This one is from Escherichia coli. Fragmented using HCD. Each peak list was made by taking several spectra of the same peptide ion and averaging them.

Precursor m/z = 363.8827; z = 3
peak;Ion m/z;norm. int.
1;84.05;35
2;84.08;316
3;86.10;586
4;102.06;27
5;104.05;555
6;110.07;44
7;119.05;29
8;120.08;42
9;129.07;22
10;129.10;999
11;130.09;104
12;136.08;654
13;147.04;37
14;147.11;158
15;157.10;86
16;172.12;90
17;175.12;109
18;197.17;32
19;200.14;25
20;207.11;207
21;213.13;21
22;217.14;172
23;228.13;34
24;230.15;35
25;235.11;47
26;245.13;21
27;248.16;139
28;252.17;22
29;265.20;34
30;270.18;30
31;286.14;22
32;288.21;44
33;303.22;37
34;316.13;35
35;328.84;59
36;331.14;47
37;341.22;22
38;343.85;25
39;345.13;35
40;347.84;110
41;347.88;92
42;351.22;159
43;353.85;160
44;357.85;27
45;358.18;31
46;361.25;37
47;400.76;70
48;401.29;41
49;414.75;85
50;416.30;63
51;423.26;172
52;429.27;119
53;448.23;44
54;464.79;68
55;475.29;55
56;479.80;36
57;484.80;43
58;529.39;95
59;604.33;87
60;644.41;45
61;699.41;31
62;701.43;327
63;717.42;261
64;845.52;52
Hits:
* MIKIENLTK, 99%
Mods: none | Monoisotopic mass: 1088.6264 Da | Order taken from the database: none
Explained peaks:
m/z 147.11: y1
m/z 248.16: y2
m/z 361.25: y3
m/z 475.29: y4
m/z 604.33: y5
m/z 717.42: y6
m/z 845.52: y7
m/z 423.26: y7²⁺
m/z 479.80: y8²⁺
m/z 245.13: b2
m/z 129.10: y1-H2O
m/z 130.09: y1-NH3
m/z 230.15: y2-H2O
m/z 699.41: y6-H2O
m/z 414.75: y7-NH3²⁺
m/z 217.14: a2
m/z 84.05: imm E-H2O
m/z 84.08: imm K-NH3
m/z 86.10: imm L/I
m/z 102.06: imm E
m/z 104.05: imm M